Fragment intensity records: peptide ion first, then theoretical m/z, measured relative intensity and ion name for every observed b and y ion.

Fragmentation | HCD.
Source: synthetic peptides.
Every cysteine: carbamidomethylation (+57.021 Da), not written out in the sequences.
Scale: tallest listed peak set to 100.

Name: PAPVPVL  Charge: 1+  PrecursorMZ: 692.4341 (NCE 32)
169.097, 36% [b2];
231.170, 4% [y2];
266.150, 47% [b3];
328.223, 100% [y3];
365.218, 60% [b4];
427.292, 4% [y4];
462.271, 6% [b5];
524.344, 20% [y5];
561.340, 4% [b6];
595.381, 4% [y6]

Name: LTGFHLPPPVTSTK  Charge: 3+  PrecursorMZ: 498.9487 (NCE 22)
215.139, 21% [b2];
278.648, 3% [b5 2+];
335.193, 13% [y3];
365.211, 8% [y7 2+];
383.716, 17% [b7 2+];
413.737, 64% [y8 2+];
432.242, 19% [b8 2+];
436.240, 8% [y4];
470.279, 1% [y9 2+];
480.769, 4% [b9 2+];
535.309, 6% [y5];
538.809, 5% [y10 2+];
556.288, 20% [b5];
612.343, 1% [y11 2+];
632.361, 39% [y6];
640.854, 96% [y12 2+];
669.372, 26% [b6];
691.377, 100% [y13 2+];
729.414, 20% [y7];
766.425, 7% [b7];
826.467, 56% [y8];
939.551, 4% [y9]

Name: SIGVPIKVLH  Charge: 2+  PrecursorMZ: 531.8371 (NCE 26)
156.077, 17% [y1];
201.123, 16% [b2];
258.145, 34% [b3];
269.161, 2% [y2];
353.734, 17% [y6 2+];
357.213, 20% [b4];
368.229, 2% [y3];
403.268, 3% [y7 2+];
431.779, 12% [y8 2+];
488.321, 2% [y9 2+];
496.324, 3% [y4];
609.408, 2% [y5];
706.461, 100% [y6];
794.513, 2% [b8];
805.529, 1% [y7];
862.551, 31% [y8];
907.598, 11% [b9]

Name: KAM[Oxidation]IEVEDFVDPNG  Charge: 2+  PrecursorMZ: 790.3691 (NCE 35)
190.082, 21% [y2];
287.135, 100% [y3];
347.175, 6% [b3];
402.162, 16% [y4];
460.259, 8% [b4];
589.301, 12% [b5];
688.370, 11% [b6];
817.412, 6% [b7];
932.439, 18% [b8];
1079.508, 9% [b9];
1178.576, 3% [b10];
1293.603, 7% [b11]

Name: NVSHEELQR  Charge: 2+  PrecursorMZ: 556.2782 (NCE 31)
175.119, 11% [y1];
214.119, 31% [b2];
301.151, 10% [b3];
303.178, 3% [y2];
406.206, 35% [y6 2+];
416.262, 9% [y3];
438.210, 3% [b4];
449.723, 97% [y7 2+];
499.257, 11% [y8 2+];
545.304, 18% [y4];
674.347, 44% [y5];
696.295, 4% [b6];
811.406, 38% [y6];
898.438, 100% [y7];
937.437, 4% [b8]